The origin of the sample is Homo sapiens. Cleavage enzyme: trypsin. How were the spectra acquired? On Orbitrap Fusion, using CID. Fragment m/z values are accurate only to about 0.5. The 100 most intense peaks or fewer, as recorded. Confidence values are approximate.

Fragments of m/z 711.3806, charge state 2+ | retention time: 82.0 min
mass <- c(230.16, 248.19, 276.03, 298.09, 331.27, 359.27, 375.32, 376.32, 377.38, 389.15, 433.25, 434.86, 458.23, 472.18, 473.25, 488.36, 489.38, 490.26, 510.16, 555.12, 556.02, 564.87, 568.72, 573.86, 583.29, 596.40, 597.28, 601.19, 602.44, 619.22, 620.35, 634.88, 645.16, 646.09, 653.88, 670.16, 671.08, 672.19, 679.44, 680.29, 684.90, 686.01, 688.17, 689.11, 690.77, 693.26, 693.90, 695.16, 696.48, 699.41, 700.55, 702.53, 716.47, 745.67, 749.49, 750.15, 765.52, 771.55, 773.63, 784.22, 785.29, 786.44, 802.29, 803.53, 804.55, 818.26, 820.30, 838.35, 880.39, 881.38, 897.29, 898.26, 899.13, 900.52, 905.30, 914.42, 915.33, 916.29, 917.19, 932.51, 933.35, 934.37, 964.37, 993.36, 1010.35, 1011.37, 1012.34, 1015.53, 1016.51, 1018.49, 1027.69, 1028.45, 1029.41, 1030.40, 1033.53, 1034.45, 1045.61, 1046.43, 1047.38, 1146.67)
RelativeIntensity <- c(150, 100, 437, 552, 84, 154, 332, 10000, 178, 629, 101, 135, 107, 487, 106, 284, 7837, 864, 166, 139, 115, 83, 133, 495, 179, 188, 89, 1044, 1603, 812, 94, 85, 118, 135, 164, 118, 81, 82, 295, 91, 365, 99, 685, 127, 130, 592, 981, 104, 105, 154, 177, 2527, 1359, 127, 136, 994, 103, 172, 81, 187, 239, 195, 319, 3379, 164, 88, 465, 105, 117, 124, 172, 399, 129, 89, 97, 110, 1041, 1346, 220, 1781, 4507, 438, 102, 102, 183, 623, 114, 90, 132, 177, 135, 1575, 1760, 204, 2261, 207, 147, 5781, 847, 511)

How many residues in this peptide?
10 residues in total.

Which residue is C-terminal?
Lysine, written K.

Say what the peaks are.
- 376.32: y1 +K(tmt)
- 489.38: y2 +I
- 602.44: y3 +L
- 716.47: y4 +N
- 803.53: y5 +S
- 932.51: y6 +E
- 1033.53: y7 +T
- 1146.67: y8 +L
- 573.86: y8++
- 276.03: b2 +DC(cam)
- 389.15: b3 +L
- 619.22: b5 +TE
- 820.30: b7 +SN
- 933.35: b8 +L
- 1046.43: b9 +I
- 472.18: b4-H2O
- 601.19: b5-H2O
- 688.17: b6-H2O
- 802.29: b7-H2O
- 915.33: b8-H2O
- 916.29: b8-NH3
- 1028.45: b9-H2O
- 1029.41: b9-NH3
- 702.53: parent-H2O++
- 377.38: y1 isotope
- 473.25: b4-H2O isotope
- 620.35: b5 isotope
- 689.11: b6-H2O isotope
- 804.55: y5 isotope
- 917.19: b8-NH3 isotope
- 934.37: b8 isotope
- 1030.40: b9-NH3 isotope
- 1034.45: y7 isotope
- 1047.38: b9 isotope

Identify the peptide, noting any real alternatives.
DC(cam)LTESNLIK(tmt) (very strong, 99%)

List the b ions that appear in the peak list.
b2, b3, b5, b7, b8 and b9.

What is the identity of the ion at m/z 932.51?
The m/z 932.51 peak is y6, meaning the last 6 residues (ESNLIK), charge 1+.

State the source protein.
Protein-glutamine gamma-glutamyltransferase 2 (TGM2, P21980), residues 553 to 562.

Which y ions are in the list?
y1, y2, y3, y4, y5, y6, y7 and y8.